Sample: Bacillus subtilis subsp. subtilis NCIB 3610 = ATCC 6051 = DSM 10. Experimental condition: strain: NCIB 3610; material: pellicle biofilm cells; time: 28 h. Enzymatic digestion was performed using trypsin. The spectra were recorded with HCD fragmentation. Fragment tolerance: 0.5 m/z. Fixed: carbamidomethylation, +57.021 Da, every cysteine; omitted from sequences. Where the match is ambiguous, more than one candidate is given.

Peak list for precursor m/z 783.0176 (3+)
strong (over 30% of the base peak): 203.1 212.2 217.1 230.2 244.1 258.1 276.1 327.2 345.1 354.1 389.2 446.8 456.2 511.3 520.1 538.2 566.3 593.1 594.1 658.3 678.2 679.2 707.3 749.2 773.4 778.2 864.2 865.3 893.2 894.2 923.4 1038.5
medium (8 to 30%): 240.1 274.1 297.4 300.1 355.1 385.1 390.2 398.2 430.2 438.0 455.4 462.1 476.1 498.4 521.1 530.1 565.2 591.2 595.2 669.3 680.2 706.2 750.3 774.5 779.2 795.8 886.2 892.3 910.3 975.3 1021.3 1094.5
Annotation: 276.1: y2, 389.2: y3, 520.1: y4, 591.2: y5, 678.2: y6, 749.2: y7, 864.2: y8, 258.1: b2, 398.2: b7(2+), 910.3: b8, 1038.5: b9, 975.3: y9-17, 240.1: b2-18, 706.2: b6-18, 892.3: b8-18, 1021.3: b9-17, 669.3: b12-18(2+), 345.1: a3, 750.3: y7 M+1
First choice: QEDTHLADQTDTQDASAMIEK
ID confidence: near certain
Theoretical neutral mass: 2346.0281 Da
Precursor mass error: +1.2 ppm
Share of listed intensity explained: 31%
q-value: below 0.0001
Source protein: Uncharacterized protein YrvD (yrvD, O32045)
Residues: 85-105
Taxon: Bacillus subtilis